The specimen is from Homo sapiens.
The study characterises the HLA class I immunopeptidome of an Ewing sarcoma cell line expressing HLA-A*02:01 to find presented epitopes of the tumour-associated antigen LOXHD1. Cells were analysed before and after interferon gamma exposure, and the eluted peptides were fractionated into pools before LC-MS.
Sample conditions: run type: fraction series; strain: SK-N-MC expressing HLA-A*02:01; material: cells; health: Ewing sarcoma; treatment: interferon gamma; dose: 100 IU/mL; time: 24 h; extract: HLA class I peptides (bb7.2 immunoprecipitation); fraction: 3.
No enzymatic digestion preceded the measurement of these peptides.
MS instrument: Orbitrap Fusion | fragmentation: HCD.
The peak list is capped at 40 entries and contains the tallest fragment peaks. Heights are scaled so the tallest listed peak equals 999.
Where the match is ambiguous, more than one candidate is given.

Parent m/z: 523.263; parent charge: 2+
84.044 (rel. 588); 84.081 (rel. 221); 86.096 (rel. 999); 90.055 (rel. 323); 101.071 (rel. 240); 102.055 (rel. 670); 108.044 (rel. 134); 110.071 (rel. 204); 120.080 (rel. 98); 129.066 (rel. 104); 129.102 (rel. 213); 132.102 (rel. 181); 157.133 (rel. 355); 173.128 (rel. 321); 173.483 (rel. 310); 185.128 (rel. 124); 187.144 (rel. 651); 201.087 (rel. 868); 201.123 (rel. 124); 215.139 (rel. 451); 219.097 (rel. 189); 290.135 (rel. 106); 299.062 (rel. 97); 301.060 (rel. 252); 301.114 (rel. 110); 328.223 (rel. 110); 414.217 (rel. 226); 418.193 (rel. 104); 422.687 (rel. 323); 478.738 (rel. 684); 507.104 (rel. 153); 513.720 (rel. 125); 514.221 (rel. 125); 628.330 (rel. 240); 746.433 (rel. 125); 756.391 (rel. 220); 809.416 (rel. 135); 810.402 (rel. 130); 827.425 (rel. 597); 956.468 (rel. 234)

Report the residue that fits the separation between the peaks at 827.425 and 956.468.
The residue mass of glutamate (E) is 129.043, which matches the gap of 129.043.

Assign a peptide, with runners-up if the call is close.
  TLLNGEQAEA - 99%

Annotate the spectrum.
immonium E-H2O at 84.044, immonium L/I at 86.096, y1 at 90.055, immonium Q at 101.071, immonium E at 102.055, a2 at 187.144, y2-H2O at 201.087, b2 at 215.139, y2 at 219.097, y3 at 290.135, internal-NGE at 301.114, b3 at 328.223, y4 at 418.193, b6 at 628.330, b7 at 756.391, b8-H2O at 809.416, b8-NH3 at 810.402, b8 at 827.425, b9 at 956.468

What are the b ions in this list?
b2, b3, b6, b7, b8 and b9.

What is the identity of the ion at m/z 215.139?
What appears at m/z 215.139 is b2, namely the first 2 residues (TL), charge 1+.

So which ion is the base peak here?
Ion: immonium L/I. m/z: 86.096. Corresponds to the immonium ion of leucine or isoleucine.